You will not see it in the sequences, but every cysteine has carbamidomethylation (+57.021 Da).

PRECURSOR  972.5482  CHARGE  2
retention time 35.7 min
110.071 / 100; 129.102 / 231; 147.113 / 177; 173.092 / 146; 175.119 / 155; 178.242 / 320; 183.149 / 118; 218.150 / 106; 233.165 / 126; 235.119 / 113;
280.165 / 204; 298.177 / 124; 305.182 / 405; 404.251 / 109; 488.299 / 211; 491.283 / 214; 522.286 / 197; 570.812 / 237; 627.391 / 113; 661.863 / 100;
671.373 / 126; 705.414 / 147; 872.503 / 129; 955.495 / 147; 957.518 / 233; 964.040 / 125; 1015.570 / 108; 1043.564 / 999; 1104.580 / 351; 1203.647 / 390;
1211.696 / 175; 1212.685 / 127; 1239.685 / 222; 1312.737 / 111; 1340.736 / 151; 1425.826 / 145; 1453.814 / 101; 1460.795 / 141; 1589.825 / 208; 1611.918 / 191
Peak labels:
- y1, 147.11
- y2, 218.15
- y3, 305.18
- y4, 404.25
- y5, 491.28
- y7, 705.41
- y10, 1015.57
- b4, 488.30
- b8, 872.50
- b10, 1043.56
- b10^2, 522.29
- b11^2, 570.81
- b12, 1239.69
- b13, 1340.74
- b14, 1453.81
- y1-18, 129.10
- y14-18^2, 671.37
- b13-18^2, 661.86
- a2, 233.17
- a12, 1211.70
- a13, 1312.74
- a14, 1425.83
- parent-17^2, 964.04
- internal-PVT-18, 280.17
- internal-PVT, 298.18
Rank 1: FIARPTSVGNPVTISVSAK (99%)
Mass error: -1.1 ppm
Share of listed intensity explained: 64%
Cleavages seen: 12 of 18
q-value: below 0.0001
Probably co-isolated: TAIAEGSIVFSNEPINKR (2+), giving b2 173.09, y1 175.12, y5 627.39, y9 1104.58, y10 1203.65, y13 1460.80, y14 1589.83

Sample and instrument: Species: Prevotella intermedia ATCC 25611 = DSM 20706. The sample: strain: ATCC 25611; medium: brain-heart infusion and tryptic soy broth with hemin, vitamin K and cysteine; time: 24 h growth. Digest: trypsin. MS/MS acquired on Orbitrap Fusion Lumos.